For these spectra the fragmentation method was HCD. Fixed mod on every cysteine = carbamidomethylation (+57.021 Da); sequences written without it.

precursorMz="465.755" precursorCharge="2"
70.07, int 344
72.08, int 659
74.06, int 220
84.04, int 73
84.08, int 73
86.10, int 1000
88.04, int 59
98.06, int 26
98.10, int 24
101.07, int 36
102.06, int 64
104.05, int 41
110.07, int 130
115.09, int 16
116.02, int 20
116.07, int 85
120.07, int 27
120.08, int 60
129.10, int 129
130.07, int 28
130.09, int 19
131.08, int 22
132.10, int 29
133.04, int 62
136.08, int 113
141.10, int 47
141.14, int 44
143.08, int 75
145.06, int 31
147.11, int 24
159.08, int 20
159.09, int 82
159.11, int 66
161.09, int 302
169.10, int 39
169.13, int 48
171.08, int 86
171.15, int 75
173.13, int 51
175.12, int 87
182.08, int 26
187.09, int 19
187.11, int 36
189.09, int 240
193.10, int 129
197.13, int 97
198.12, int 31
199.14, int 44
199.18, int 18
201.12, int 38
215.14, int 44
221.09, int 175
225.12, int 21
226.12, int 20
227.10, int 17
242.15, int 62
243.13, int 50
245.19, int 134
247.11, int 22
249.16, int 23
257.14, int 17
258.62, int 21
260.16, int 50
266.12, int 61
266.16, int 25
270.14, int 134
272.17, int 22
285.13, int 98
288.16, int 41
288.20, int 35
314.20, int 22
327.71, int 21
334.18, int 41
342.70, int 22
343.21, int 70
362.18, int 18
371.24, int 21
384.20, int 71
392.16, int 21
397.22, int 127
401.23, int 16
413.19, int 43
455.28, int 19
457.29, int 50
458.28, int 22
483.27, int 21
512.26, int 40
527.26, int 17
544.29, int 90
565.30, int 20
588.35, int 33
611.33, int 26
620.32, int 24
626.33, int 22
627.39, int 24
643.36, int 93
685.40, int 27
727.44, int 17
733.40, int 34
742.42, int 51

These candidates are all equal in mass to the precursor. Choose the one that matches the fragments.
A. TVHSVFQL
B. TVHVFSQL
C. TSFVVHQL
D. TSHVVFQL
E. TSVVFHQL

Candidate E. The number of matched b and y ions is 3 for A, 3 for B, 5 for C, 4 for D and 8 for E.

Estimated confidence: 0.99
Assignments: immonium V 72.08; a1+ 74.06; immonium Q-NH3 84.04; immonium L/I 86.10; immonium Q 101.07; immonium H 110.07; immonium F 120.08; y1+ 132.10; int. SV-CO 159.11; a2+ 161.09; int. SV-H2O 169.10; b2-H2O+ 171.08; int. VV-CO 171.15; int. SV 187.11; b2+ 189.09; int. VV 199.14; y2-H2O+ 242.15; y2-NH3+ 243.13; int. FH-CO 257.14; y2+ 260.16; int. HQ 266.12; b3-H2O+ 270.14; int. FH 285.13; b3+ 288.16; int. VFH 384.20; y3+ 397.22; int. FHQ 413.19; int. VVFH 483.27; int. VFHQ 512.26; y4-NH3+ 527.26; y4+ 544.29; y5-NH3+ 626.33; y5+ 643.36; y6+ 742.42